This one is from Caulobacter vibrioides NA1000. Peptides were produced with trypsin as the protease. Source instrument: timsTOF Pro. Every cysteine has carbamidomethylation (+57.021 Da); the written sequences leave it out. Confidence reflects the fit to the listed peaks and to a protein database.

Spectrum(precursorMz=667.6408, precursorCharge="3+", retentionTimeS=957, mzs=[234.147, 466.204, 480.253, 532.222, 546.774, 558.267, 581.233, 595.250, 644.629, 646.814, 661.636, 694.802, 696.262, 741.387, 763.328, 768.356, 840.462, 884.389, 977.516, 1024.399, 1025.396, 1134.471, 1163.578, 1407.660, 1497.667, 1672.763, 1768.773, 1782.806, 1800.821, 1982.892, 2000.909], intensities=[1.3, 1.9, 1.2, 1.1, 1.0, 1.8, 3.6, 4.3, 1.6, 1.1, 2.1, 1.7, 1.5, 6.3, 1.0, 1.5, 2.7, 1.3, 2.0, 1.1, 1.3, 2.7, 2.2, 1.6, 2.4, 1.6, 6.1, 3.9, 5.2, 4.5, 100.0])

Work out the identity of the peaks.
234.147 [y(2)] | 466.204 [b(4)] | 480.253 [y(9)-H2O++] | 546.774 [y(10)++] | 581.233 [b(11)++] | 595.250 [b(5)] | 646.814 [y(12)++] | 661.636 [precursor-H2O+++] | 694.802 [b(14)++] | 741.387 [y(7)] | 763.328 [b(15)++] | 768.356 [y(15)++] | 840.462 [y(8)] | 884.389 [b(17)++] | 977.516 [y(9)] | 1024.399 [b(10)] | 1025.396 [b(10) M+1] | 1163.578 [y(11)] | 1672.763 [y(16)] | 1782.806 [y(17)-H2O] | 1800.821 [y(17)] | 2000.909 [precursor]

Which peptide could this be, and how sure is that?
AEQHEGGEADHVAGHIESK - confident

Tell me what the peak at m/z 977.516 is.
m/z 977.516 is y(9): the last 9 residues (HVAGHIESK), charge 1+.

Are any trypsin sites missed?
No missed cleavages.

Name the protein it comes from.
Nickel-cobalt-cadmium resistance protein NccB (CCNA_02807, A0A0H3CAR8), residues 46 to 64.

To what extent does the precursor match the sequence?
m/z calculated: 667.6401. Resulting error: +1.1 ppm.